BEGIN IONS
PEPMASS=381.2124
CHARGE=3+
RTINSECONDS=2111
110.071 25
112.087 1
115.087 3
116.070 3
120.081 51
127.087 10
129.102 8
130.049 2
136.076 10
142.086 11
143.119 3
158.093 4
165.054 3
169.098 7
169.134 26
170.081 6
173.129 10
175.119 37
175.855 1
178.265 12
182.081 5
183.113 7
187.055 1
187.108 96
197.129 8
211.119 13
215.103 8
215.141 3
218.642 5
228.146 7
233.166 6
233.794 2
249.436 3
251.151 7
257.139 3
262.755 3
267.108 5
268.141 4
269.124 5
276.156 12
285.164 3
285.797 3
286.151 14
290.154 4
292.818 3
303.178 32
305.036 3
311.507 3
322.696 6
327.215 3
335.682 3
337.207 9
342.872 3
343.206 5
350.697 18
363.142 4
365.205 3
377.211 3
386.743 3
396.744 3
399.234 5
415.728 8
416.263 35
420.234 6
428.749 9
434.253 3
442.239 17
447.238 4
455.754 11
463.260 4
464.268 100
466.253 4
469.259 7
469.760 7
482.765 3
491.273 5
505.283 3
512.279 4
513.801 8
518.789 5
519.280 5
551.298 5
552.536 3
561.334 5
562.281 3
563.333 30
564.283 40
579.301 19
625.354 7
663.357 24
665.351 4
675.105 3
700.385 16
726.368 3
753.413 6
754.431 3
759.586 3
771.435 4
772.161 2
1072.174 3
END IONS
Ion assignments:
y1 +R: 175.119
y2 +Q: 303.178
y3 +I: 416.263
y4 +F: 563.333
y5 +H: 700.385
y5²⁺: 350.697
y6²⁺ +R: 428.749
y7²⁺ +A: 464.268
y8²⁺ +V: 513.801
y8³⁺: 342.872
b2 +DV: 215.103
b4 +AR: 442.239
b5 +H: 579.301
b5²⁺: 290.154
b6 +F: 726.368
b7²⁺ +I: 420.234
y1-NH3: 158.093
y2-NH3: 286.151
y3-NH3: 399.234
y7-NH3²⁺: 455.754
y8-NH3²⁺: 505.283
a2: 187.108
internal AR: 228.146
internal VAR: 327.215
internal ARH: 365.205
immonium H: 110.071
immonium R-NH3: 112.087
immonium F: 120.081
Proposed sequence: DVARHFIQR (almost certain)
Modifications: none; Calculated monoisotopic mass: 1140.6152 Da; Matched intensity: 57%; Bond coverage: 8 of 8; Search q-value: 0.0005; From protein: Phospholipase D1 (PLD1, Q13393); Precursor neutral mass: 1140.615 Da; Residues the ladder does not order: none

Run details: Material from Homo sapiens was analysed. The sample: clinical group: acute myeloid leukemia; extract: HLA-bound peptides (immunoprecipitation). These are peptides measured without any protease digest. These are HCD spectra.